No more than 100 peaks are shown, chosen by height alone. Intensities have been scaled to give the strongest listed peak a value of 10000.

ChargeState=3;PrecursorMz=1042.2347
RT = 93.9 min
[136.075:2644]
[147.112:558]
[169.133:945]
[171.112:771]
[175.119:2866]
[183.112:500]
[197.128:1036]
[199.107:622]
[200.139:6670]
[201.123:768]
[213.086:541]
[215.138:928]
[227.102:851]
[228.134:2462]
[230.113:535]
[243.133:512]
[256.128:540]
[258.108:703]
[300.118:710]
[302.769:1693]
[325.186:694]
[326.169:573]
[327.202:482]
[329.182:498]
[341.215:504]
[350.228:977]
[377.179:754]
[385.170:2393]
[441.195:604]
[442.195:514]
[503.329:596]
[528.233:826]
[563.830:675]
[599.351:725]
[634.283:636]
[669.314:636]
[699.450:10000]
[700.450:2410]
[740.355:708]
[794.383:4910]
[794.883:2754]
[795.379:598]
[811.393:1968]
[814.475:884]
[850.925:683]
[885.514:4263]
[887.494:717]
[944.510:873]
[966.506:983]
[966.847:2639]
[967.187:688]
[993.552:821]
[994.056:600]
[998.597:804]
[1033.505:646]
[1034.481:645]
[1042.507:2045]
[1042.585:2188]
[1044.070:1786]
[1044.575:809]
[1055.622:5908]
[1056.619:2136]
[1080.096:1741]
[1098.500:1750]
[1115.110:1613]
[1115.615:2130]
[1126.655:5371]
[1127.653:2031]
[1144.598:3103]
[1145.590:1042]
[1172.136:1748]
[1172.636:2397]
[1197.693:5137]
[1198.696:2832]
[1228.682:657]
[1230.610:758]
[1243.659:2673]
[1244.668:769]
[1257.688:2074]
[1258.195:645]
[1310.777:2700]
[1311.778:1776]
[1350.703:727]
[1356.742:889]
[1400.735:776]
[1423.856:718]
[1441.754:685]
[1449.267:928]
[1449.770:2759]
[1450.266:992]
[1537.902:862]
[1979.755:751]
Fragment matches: 136.075 -> imm Y, 169.133 -> int PV-28, 171.112 -> int GL, 175.119 -> y1, 183.112 -> int VT-18, 197.128 -> int PV, 199.107 -> int PT, 200.139 -> a2, 201.123 -> int VT, 213.086 -> int DP, 228.134 -> b2, 230.113 -> int ATG, 256.128 -> int PTG, 325.186 -> b3, 327.202 -> int VNL, 341.215 -> int NLL, 350.228 -> y6^2+, 377.179 -> int YVN, 385.170 -> int PTGE, 442.195 -> int PTGEG, 503.329 -> y4, 563.830 -> y11^2+, 599.351 -> y12^2+, 669.314 -> b7, 699.450 -> y6, 700.450 -> y6 13C, 814.475 -> y7, 885.514 -> y8, 993.552 -> y19^2+, 994.056 -> y19^2+ 13C, 998.597 -> y9, 1044.070 -> y20^2+, 1044.575 -> y20^2+ 13C, 1055.622 -> y10, 1056.619 -> y10 13C, 1115.110 -> y22^2+, 1115.615 -> y22^2+ 13C, 1126.655 -> y11, 1127.653 -> y11 13C, 1172.136 -> y23^2+, 1172.636 -> y23^2+ 13C, 1197.693 -> y12, 1198.696 -> y12 13C, 1228.682 -> y24^2+, 1310.777 -> y13, 1311.778 -> y13 13C, 1400.735 -> y28^2+, 1423.856 -> y14, 1449.267 -> y29^2+, 1449.770 -> y29^2+ 13C, 1450.266 -> y29^2+ 13C2, 1537.902 -> y15
Best candidate: NLPTGEGLNAATGEYVNLLAAGIADPVKVTR (90%)
Formula: C137H226N38O45
Intensity explained: 66%
Bonds covered: 19 of 30
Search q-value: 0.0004

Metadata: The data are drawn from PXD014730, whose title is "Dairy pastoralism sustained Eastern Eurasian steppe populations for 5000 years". Dental calculus demineralized, proteins extracted with a modified SP3 protocol, digested and analysed by LC-MS/MS on a Thermo Q Exactive. Recorded for this sample: organism: Homo sapiens (ancient); material: dental calculus; extract: demineralized, SP3 protein extraction. Proteolysis was carried out with trypsin. Instrument used: Q Exactive.